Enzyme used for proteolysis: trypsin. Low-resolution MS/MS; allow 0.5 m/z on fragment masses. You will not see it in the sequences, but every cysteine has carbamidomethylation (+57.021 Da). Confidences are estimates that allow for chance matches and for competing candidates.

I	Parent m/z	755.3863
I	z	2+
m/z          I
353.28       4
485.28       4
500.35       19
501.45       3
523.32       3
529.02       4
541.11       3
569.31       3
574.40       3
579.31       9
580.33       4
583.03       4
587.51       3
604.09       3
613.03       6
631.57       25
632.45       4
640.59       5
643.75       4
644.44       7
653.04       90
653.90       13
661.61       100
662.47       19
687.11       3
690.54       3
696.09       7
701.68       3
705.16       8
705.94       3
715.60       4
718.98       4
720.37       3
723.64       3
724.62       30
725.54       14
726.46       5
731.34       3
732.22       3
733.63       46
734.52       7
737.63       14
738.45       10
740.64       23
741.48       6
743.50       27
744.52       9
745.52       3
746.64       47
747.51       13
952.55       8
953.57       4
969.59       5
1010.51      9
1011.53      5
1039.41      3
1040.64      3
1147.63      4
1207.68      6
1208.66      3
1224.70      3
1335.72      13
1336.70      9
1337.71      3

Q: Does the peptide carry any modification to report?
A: No, there is none to report.

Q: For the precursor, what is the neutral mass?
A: The neutral mass is 1508.758 Da, from (m/z − 1.00728) × 2.

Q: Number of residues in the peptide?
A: 14 amino acid residues.

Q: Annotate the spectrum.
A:
500.35  y4
743.50  y6 +SR
969.59  y8 +PE
485.28  y8(2+)
529.02  y9(2+) +S
1224.70  y11 +PA
613.03  y11(2+)
661.61  y12(2+) +P
705.16  y13(2+) +S
1010.51  b10
1335.72  b13 +PVE
952.55  y8-NH3
1207.68  y11-NH3
523.32  b6-H2O
746.64  p-H2O(2+)
501.45  y4+i
744.52  y6+i
953.57  y8-NH3+i
1011.53  b10+i
1208.66  y11-NH3+i
1336.70  b13+i

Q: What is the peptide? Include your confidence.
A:
1. TSPPASPESRPVER	almost certain, 99%

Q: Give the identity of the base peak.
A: At m/z 661.61: y12(2+), corresponding to the last 12 residues (PPASPESRPVER), charge 2+.

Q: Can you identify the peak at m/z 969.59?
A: m/z 969.59 is labelled y8, which refers to the last 8 residues (PESRPVER), charge 1+.